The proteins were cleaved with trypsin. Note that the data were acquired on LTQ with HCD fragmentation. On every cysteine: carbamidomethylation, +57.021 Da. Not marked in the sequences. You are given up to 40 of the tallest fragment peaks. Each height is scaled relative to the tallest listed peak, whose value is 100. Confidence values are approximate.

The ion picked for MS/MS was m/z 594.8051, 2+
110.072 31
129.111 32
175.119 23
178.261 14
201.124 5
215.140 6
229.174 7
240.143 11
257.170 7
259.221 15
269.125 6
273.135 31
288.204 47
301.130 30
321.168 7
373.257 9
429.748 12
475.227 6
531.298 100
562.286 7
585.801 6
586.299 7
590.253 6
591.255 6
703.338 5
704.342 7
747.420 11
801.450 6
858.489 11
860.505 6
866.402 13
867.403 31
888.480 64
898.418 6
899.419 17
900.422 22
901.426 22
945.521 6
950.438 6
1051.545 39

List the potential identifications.
HYSEAIDVVR [99%]

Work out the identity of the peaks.
888.480 y8
1051.545 y9
273.135 a2
110.072 Imm-H
301.130 b2
175.119 y1
373.257 y3
586.299 precursor-H2O²⁺ isotope
585.801 precursor-H2O²⁺
801.450 y7

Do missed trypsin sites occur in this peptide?
None were missed.